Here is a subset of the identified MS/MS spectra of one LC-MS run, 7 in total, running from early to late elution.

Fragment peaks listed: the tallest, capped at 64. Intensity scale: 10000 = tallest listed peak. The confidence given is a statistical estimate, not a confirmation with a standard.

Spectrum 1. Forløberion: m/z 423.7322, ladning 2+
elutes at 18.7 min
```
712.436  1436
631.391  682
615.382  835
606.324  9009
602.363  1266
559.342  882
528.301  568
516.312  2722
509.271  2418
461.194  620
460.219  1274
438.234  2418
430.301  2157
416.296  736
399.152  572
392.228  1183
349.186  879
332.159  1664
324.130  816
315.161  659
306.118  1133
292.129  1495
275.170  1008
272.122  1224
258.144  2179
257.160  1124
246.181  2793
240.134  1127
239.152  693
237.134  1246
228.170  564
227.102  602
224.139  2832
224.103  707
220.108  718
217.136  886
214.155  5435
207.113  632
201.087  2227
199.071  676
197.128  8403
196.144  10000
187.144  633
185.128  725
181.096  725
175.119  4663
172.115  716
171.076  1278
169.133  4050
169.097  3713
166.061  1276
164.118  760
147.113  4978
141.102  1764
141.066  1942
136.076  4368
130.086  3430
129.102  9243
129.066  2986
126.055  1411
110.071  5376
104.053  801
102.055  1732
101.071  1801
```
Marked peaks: y1 +K = 147.11; y2 +V = 246.18; y4 +AI = 430.30; y5 +E = 559.34; y1-H2O = 129.10; y1-NH3 = 130.09; y2-H2O = 228.17; b2-H2O = 199.07; b4-H2O = 399.15; a1 = 102.06
Best match: ESAEAIVK
Conf.: probable
Alternatives: n/a
Order not fixed by the main ion series: E1-A3, A5-I6

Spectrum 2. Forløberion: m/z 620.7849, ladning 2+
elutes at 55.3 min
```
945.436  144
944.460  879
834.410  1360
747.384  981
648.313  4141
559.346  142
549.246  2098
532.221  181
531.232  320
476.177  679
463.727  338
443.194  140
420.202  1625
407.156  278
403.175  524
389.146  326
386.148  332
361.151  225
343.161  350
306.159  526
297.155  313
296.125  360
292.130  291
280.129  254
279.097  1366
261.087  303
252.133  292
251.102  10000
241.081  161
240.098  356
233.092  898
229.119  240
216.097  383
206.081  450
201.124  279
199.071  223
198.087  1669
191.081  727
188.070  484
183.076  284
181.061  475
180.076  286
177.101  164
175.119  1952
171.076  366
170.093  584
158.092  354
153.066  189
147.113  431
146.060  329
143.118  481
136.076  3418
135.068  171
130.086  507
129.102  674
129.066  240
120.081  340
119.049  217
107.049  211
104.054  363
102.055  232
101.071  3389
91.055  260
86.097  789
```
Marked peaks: y1 +R = 175.12; y2 +M = 306.16; y3 +N = 420.20; y4 +E = 549.25; y5 +V = 648.31; y6 +V = 747.38; y7 +S = 834.41; b2 +DY = 279.10; b3 +Q = 407.16; y1-NH3 = 158.09; y3-NH3 = 403.18; y4-H2O = 531.23; y4-NH3 = 532.22; y8-H2O = 944.46; y8-NH3 = 945.44; b2-H2O = 261.09; b3-H2O = 389.15; b4-H2O = 476.18; a2 = 251.10; int(QS-H2O) = 198.09; int(VE-CO) = 201.12; int(QS) = 216.10; int(VE) = 229.12; int(YQ) = 292.13; int(VEN) = 343.16; imm. Q = 101.07; imm. E = 102.06; imm. M = 104.05; imm. Y = 136.08
Best match: DYQSVVENMR
Conf.: secure
Alternatives: n/a
Order not fixed by the main ion series: D1-Y2

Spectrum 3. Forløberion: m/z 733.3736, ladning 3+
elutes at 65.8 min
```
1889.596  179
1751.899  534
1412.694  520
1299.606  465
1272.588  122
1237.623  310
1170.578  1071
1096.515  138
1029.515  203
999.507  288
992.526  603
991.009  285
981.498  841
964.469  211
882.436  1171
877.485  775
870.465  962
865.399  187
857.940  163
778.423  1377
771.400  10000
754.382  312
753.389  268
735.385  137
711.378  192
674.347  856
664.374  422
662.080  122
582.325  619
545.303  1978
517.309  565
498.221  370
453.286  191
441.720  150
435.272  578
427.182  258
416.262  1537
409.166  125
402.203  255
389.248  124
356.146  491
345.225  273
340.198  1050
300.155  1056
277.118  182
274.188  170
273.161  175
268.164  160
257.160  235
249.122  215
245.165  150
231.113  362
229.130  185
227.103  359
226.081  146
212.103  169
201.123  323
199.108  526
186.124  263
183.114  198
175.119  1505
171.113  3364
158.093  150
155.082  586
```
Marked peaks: y1 +R = 175.12; y2 +V = 274.19; y3 +A = 345.23; y4 +A = 416.26; y5 +E = 545.30; y6 +E = 674.35; y7 +P = 771.40; y8 +V = 870.47; y9 +E = 999.51; y11 +GN = 1170.58; y12 +E = 1299.61; y13 +L = 1412.69; y17 = 1751.90; b2 +GL = 171.11; b3 +E = 300.16; y1-NH3 = 158.09; y2-NH3 = 257.16; y7-H2O = 753.39; y7-NH3 = 754.38; y9-H2O = 981.50; y10-NH3 = 1096.52; int(PG) = 155.08; int(GK) = 186.12; int(PE-CO) = 199.11; int(PGG) = 212.10; int(PE) = 227.10; int(EF-CO) = 249.12; int(EF) = 277.12; int(PGGK) = 340.20; int(PEE) = 356.15; int(PEEA) = 427.18; int(PEEAA) = 498.22; int(PGGKLE) = 582.33
Best match: GLEFPGGKLEGNEVPEEAAVR
Conf.: secure
Alternatives: n/a
Order not fixed by the main ion series: G1-L2, P5-K8, G11-N12

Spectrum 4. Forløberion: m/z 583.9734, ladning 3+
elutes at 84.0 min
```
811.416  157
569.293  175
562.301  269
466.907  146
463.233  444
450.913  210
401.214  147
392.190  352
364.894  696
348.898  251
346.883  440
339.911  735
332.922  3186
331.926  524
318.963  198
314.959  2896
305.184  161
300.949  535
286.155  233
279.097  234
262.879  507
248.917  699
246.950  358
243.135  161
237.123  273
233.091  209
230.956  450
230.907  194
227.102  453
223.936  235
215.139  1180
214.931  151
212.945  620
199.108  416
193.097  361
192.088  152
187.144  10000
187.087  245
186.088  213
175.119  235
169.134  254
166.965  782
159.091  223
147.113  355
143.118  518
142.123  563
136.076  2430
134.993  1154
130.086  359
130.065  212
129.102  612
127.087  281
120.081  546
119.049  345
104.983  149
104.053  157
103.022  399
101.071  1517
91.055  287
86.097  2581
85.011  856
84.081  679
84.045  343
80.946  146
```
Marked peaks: y1 +K = 147.11; y3 +TG = 305.18; y5 +YT = 569.29; y7 +EI = 811.42; b2 +VW = 286.16; y1-H2O = 129.10; y1-NH3 = 130.09; imm. E-H2O = 84.05; imm. K-NH3 = 84.08; imm. L/I = 86.10; imm. Y = 136.08; imm. W = 159.09
Best match: VWIEVSGAPEIYTTGK
Conf.: probable
Alternatives: n/a
Order not fixed by the main ion series: V1-W2, I3-P9, E10-I11, Y12-T13, T14-G15

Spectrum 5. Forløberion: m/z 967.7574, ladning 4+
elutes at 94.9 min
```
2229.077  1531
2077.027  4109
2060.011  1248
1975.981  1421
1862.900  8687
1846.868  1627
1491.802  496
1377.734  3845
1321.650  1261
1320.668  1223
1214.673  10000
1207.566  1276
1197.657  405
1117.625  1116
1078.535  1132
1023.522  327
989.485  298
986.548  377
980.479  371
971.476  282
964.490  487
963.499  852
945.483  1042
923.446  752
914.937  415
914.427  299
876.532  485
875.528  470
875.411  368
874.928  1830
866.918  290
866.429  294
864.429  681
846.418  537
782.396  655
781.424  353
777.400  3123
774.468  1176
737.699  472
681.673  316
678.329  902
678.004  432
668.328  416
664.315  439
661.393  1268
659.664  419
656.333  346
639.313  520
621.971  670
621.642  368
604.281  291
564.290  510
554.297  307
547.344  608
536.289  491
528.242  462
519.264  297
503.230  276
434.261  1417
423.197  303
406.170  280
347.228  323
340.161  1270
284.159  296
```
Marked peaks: y3 +SIK = 347.23; y4 +S = 434.26; y5 +L = 547.34; y6 +N = 661.39; y7 +L = 774.47; y8 +T = 875.53; y10 +NQ = 1117.63; y11 +P = 1214.67; y12 +Y = 1377.73; b5 = 564.29; b6 +N = 678.33; b7 +V = 777.40; b8 +S = 864.43; b9 +V = 963.50; b10 +D = 1078.54; b11 +E = 1207.57; b11++ = 604.28; b12 +L = 1320.67; b14++ +KD = 782.40; b16++ +AN = 874.93; b17 +N = 1862.90; b17+++ = 621.64; b18 +L = 1975.98; b19 +T = 2077.03; y9-NH3 = 986.55; y11-NH3 = 1197.66; b8-H2O = 846.42; b9-H2O = 945.48; b16-NH3++ = 866.43; b17-NH3++ = 923.45; b19-NH3 = 2060.01; int(PNQ) = 340.16; int(PNQTL) = 554.30; b17+++ isotope = 621.97; y8 isotope = 876.53
Best match: IAQNHNVSVDELKDANNLTSTLIYPNQTLNLSSIK
Conf.: secure
Alternatives: n/a
Order not fixed by the main ion series: I1-H5, K13-D14, A15-N16, S20-I23, N26-Q27, S33-K35

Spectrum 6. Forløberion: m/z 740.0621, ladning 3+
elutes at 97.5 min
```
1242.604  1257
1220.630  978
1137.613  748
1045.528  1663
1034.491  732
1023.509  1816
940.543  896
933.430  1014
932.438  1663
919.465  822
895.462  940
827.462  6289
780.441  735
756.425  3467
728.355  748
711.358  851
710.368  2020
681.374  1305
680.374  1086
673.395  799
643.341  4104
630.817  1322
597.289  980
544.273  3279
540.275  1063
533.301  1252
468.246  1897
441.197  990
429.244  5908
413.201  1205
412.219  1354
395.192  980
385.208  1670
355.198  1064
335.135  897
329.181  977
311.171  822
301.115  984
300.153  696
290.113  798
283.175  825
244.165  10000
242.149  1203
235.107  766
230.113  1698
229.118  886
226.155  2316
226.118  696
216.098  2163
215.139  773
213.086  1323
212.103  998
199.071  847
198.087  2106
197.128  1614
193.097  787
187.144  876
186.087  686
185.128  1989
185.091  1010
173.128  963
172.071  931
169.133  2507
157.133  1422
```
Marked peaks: y2 +PK = 244.17; y4 +GQ = 429.24; y5 +D = 544.27; y6 +V = 643.34; y7 +L = 756.43; y8 +A = 827.46; y9 +L = 940.54; b2 +QT = 230.11; y2-H2O = 226.16; y3-NH3 = 355.20; b2-H2O = 212.10; b2-NH3 = 213.09; b4-H2O = 412.22; b4-NH3 = 413.20; b5-H2O = 540.28; b7-H2O = 728.36; b9-H2O = 932.44; b9-NH3 = 933.43; b10-H2O = 1045.53; int(LA-CO) = 157.13; int(LA) = 185.13; int(GQ) = 186.09; int(TL-CO) = 187.14; int(TL-H2O) = 197.13; int(NT-H2O) = 198.09; int(TL) = 215.14; int(NT) = 216.10; int(QP) = 226.12; int(SF) = 235.11; int(LQ) = 242.15; int(DGQ) = 301.12; int(SLQ-H2O) = 311.17; int(SLQ) = 329.18; int(LVDG) = 385.21
Best match: QTSLQTSFGINTLALVDGQPK
Conf.: probable
Alternatives: n/a
Order not fixed by the main ion series: Q1-T2, S3-T12, G18-Q19, P20-K21
Another precursor seems to contribute: NGYELNKAEIDFIIEGYTK (3+, m/z 739.71): b2 = 172.07; b3 = 335.14; y4 = 468.25; y5 = 597.29; y6 = 710.37

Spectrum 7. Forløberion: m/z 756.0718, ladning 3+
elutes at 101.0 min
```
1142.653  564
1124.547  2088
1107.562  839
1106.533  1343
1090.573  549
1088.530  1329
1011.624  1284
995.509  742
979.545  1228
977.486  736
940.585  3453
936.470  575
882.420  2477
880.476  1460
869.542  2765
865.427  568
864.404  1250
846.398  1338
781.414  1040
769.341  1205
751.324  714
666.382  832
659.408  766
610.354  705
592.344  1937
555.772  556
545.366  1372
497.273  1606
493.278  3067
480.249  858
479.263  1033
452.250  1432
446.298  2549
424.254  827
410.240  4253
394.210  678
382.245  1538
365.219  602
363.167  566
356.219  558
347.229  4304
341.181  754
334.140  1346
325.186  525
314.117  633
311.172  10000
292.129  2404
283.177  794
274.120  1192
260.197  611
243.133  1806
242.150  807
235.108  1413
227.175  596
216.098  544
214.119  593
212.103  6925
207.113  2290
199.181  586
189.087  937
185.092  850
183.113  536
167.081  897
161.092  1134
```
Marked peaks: y2 +IK = 260.20; y3 +S = 347.23; y4 +V = 446.30; y5 +V = 545.37; y6 +N = 659.41; y8 +IP = 869.54; y9 +A = 940.59; y10 +A = 1011.62; y11 +M = 1142.65; b2 +TS = 189.09; b7 = 769.34; b8 +L = 882.42; b9 +L = 995.51; b10 +E = 1124.55; b3-H2O = 334.14; b7-H2O = 751.32; b8-H2O = 864.40; b9-H2O = 977.49; b10-H2O = 1106.53; a2 = 161.09; int(MAA) = 274.12; int(PNV) = 311.17; int(IPN) = 325.19; int(LLE) = 356.22; int(PNVV) = 410.24; int(IPNV) = 424.25; int(PNVVS) = 497.27; int(PNVVSI) = 610.35
Best match: TSYTTSQLLEMAAIPNVVSIK
Conf.: secure
Alternatives: n/a
Order not fixed by the main ion series: T1-S2, Y3-Q7, I14-P15, I20-K21
Another precursor seems to contribute: SFGLQVVDTLTGFK (2+, m/z 756.41): b2 = 235.11; b3 = 292.13; y4 = 452.25; y6 = 666.38; y7 = 781.41; y8 = 880.48; y9 = 979.55

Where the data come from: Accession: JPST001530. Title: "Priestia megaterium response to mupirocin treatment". Species: Priestia megaterium NBRC 15308 = ATCC 14581. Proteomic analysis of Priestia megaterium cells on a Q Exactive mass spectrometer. Recorded for this sample: strain: NBRC 15308 (ATCC 14581). enzyme=trypsin. Recorded on Q Exactive.